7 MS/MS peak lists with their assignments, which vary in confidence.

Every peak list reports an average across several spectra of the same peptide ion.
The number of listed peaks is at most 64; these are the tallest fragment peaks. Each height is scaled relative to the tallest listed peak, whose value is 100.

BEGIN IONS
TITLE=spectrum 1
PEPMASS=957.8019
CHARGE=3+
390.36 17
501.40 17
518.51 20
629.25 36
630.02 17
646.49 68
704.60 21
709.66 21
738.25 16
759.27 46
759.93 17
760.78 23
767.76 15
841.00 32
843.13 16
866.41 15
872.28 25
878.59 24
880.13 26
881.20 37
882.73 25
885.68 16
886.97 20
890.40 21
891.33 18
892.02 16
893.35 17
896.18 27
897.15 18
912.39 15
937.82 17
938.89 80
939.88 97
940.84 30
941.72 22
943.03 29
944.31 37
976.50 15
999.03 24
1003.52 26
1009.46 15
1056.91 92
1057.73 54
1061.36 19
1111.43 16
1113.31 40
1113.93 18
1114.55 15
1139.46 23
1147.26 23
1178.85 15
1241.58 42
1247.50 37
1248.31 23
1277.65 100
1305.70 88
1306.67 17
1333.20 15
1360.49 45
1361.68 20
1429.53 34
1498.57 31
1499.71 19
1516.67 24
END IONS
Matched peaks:
390.36 → y4
518.51 → y5
646.49 → y6
1056.91 → y10
890.40 → b7
1003.52 → b8
1247.50 → b10
1360.49 → b11
1241.58 → b22^2+
1305.70 → b24^2+
501.40 → y5-NH3
1516.67 → b13-H2O
759.27 → y7 or b13-H2O^2+
1113.93 → y21^2+ or b20^2+
1057.73 → y10 M+1
1248.31 → b10 M+1
1361.68 → b11 M+1
Call: [Dimethyl]-AY[Phospho]TSDDELDELSSPLAVVVLQQAGSK[Dimethyl]
Confidence in the match: 80%
Also possible: [Dimethyl]-AYTS[Phospho]DDELDELSSPLAVVVLQQAGSK[Dimethyl] (5%)
Same sequence; the site is what is uncertain.

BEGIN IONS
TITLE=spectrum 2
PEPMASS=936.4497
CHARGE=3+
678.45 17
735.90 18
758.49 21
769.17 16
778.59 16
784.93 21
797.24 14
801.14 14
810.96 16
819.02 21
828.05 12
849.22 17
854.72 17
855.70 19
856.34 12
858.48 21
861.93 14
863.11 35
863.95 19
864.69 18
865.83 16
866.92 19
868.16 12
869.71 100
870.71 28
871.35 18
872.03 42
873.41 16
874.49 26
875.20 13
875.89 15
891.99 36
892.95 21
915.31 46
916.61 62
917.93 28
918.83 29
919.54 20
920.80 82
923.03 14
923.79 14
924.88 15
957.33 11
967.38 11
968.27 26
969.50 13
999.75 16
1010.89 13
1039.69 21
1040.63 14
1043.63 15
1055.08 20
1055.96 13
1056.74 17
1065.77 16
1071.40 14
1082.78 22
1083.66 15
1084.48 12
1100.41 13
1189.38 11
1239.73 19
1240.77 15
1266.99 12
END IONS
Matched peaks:
758.49 → y8
873.41 → y9
784.93 → y16^2+
920.80 → y19^2+
1039.69 → b9
1239.73 → b11
1189.38 → b24^2+
1040.63 → b9 M+1
1240.77 → b11 M+1
Call: [Dimethyl]-ESEK[Dimethyl]DPLIAAEN[Deamidated]GS[Phospho]GVLSDGGGGVQQK[Dimethyl]
Confidence in the match: 70%
Also possible: [Dimethyl]-ESEK[Dimethyl]DPLIAAEN[Deamidated]GSGVLS[Phospho]DGGGGVQQK[Dimethyl] (30%)
Same sequence; the site is what is uncertain.

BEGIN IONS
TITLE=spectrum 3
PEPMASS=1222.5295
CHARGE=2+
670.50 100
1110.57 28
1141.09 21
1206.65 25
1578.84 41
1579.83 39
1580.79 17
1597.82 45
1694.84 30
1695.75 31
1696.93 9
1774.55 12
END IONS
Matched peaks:
670.50 → y5
1694.84 → y13
1774.55 → b14
1206.65 → b10-H3PO4
1695.75 → y13 M+1
Call: [Dimethyl]-Q[Gln->pyro-Glu]KAES[Phospho]DS[Phospho]EEEEIIDELPRK[Dimethyl]
Confidence in the match: 60%

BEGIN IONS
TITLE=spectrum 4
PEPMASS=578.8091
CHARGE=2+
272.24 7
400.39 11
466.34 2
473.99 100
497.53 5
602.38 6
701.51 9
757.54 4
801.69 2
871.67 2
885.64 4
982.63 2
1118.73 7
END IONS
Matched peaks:
272.24 → y2
400.39 → y3
602.38 → y4
701.51 → y5
871.67 → y7
757.54 → b7
885.64 → b8
982.63 → b9
Call: [Acetyl]-AATAVVW[Oxidation]QPR
Confidence in the match: 99%

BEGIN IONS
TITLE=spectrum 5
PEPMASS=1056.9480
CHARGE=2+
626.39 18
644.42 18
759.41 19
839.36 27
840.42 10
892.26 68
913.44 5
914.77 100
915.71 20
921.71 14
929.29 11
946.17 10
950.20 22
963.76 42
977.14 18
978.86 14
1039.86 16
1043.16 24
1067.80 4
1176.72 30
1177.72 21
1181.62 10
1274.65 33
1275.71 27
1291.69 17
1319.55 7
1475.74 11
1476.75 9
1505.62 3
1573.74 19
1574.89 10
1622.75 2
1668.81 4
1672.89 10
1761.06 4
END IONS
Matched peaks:
978.86 → y7
1274.65 → y9
839.36 → b7
1668.81 → b13
892.26 → b14^2+
1176.72 → y9-H3PO4
1291.69 → y10-H3PO4
1573.74 → y12-H3PO4
626.39 → b6-H3PO4
840.42 → b7 M+1
1177.72 → y9-H3PO4 M+1
1275.71 → y9 M+1
1574.89 → y12-H3PO4 M+1
Call: [Dimethyl]-AARDS[Phospho]DDS[Phospho]EIEYQNK[Dimethyl]K[Dimethyl]
Confidence in the match: 85%

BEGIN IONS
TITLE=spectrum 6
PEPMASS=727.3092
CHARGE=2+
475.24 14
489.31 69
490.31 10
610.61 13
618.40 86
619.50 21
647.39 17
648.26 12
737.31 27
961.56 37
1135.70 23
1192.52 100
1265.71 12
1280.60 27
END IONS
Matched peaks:
489.31 → y4
618.40 → y5
961.56 → y8
1135.70 → y10
737.31 → b6
1192.52 → b10
475.24 → b4-H2O
490.31 → y4 M+1
619.50 → y5 M+1
Call: [Acetyl]-M[Oxidation]ESSEDVENLSR
Confidence in the match: 99%

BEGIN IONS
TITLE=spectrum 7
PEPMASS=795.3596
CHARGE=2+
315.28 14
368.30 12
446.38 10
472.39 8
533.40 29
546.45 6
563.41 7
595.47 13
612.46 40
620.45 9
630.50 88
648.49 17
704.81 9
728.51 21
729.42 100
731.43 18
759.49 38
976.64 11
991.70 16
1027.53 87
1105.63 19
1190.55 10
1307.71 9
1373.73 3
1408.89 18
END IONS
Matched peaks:
728.51 → y6
1027.53 → y8
1190.55 → y9
563.41 → b5
976.64 → b8
1105.63 → b9
1307.71 → b11
1408.89 → b12
1373.73 → y11-H2O
546.45 → b5-NH3
731.43 → b6-H2O
Call: VVNSYWLNEDSTY
Confidence in the match: 99%

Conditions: Material from Arabidopsis thaliana was analysed. The technique used to fragment the peptides was CID. Fragment m/z values are accurate only to about 0.5.